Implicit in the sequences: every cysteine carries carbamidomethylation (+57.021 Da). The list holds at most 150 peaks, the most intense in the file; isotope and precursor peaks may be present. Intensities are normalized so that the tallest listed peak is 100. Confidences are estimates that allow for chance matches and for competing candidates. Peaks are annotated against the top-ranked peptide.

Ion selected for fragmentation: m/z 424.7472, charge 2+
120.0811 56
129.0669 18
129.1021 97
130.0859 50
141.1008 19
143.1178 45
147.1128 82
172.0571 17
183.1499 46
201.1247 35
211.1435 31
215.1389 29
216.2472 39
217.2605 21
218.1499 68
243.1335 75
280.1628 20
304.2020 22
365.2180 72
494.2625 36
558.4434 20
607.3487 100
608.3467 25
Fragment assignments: y1 +K (147.1128), y2 +A (218.1499), y3 +F (365.2180), y4 +E (494.2625), y5 +L (607.3487), b2 +AG (129.0669), y1-18 (129.1021), y1-17 (130.0859), y2-17 (201.1247), LE-28 internal (215.1389), LE internal (243.1335), Imm-F (120.0811), y5 isotope (608.3467)
Proposed peptide: AGILEFAK
How sure: 99%
Error: -0.6 ppm
Cleavages seen: 6 of 7
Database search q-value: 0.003
Protein's organism: Proteus mirabilis
Neutral mass: 847.480 Da
Order not shown by the fragments: A1-G2

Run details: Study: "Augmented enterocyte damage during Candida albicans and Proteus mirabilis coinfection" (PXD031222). Species listed for the study: Candida albicans and Proteus mirabilis HI4320. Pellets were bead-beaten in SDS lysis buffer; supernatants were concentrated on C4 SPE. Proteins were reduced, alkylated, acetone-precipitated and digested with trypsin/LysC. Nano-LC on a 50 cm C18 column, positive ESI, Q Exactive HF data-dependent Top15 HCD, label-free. Sample details: strain: HI4320; medium: KBM cell culture medium; treatment: none (unconditioned medium); time: 5 h. The protease here was trypsin. Data were collected on Q Exactive HF.